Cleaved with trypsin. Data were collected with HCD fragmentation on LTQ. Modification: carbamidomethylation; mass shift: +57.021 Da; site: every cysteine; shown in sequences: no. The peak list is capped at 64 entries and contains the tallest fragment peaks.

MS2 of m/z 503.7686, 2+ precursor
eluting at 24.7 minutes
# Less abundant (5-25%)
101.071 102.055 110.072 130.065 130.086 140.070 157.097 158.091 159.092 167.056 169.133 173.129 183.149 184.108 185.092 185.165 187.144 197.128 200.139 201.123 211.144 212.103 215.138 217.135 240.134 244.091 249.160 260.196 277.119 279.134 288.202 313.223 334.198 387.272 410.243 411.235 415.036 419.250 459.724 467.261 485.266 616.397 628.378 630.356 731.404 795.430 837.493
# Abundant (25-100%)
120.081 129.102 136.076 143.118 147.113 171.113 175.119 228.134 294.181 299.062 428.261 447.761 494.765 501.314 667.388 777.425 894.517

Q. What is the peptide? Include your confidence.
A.
* QTFENVLR: very high

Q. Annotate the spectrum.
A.
y1	175.119
y2	288.202
y3	387.272
y4	501.314
y5	630.356
y6	777.425
y1-NH3	158.091
b2-H2O	212.103
a1	101.071
precursor-H2O²⁺	494.765
Imm-E	102.055
Imm-F	120.081

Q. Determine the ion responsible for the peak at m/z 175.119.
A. The peak at m/z 175.119 is assigned to y1, which represents the last residue (R), charge 1+.

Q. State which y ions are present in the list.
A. y1, y2, y3, y4, y5 and y6.

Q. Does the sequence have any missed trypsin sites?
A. Count: 0.

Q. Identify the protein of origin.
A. Ras-related protein RABA2b (RABA2B, Q9LNW1), residues 98 to 105.